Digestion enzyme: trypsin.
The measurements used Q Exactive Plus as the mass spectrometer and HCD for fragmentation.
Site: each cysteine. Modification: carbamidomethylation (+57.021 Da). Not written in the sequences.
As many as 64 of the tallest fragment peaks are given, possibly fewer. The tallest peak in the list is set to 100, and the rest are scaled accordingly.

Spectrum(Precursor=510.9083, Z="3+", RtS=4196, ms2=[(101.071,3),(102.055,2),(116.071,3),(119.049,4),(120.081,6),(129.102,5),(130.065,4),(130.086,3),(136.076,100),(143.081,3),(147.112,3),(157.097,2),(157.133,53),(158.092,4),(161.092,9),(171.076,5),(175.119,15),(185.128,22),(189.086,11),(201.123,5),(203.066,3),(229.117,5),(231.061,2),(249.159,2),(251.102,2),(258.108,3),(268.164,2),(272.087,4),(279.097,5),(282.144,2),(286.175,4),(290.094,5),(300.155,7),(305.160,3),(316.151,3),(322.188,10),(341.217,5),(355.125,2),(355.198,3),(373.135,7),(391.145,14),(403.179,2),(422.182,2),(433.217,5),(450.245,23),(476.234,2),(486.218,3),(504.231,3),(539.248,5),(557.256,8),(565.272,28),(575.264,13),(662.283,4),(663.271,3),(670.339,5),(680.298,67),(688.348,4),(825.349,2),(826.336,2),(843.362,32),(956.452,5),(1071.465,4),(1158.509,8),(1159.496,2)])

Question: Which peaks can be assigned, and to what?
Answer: 136.076 = imm Y | 680.298 = y5 | 157.133 = a2 | 843.362 = y6 | 565.272 = y4 | 450.245 = y3 | 185.128 = b2 | 175.119 = y1 | 391.145 = internal TSSD | 575.264 = b6 | 189.086 = internal TS | 322.188 = y2 | 161.092 = internal TS-CO | 557.256 = b6-H2O | 1158.509 = y9 | 120.081 = imm F | 201.123 = internal DL-CO | 171.076 = internal TS-H2O | 433.217 = y3-NH3 | 279.097 = internal YD | 956.452 = y7 | 670.339 = b7-H2O | 229.117 = internal DL | 662.283 = y5-H2O | 1071.465 = y8 | 158.092 = y1-NH3 | 688.348 = b7 | 286.175 = b3 | 663.271 = y5-NH3 | 203.066 = internal SD | 101.071 = imm Q | 305.160 = y2-NH3 | 355.198 = b4-H2O | 316.151 = internal SDL | 422.182 = y6++ | 231.061 = internal DD | 826.336 = y6-NH3 | 825.349 = y6-H2O | 268.164 = b3-H2O | 251.102 = internal YD-CO | 403.179 = internal SSDL

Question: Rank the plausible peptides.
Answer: AITSSDLYDDQFR
Confidence in the match: 99%

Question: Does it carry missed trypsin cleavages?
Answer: Zero.

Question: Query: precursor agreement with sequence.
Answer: Error +2.1 ppm vs. calculated m/z 510.9072.

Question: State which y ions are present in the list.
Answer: y1, y2, y3, y4, y5, y6, y7, y8 and y9.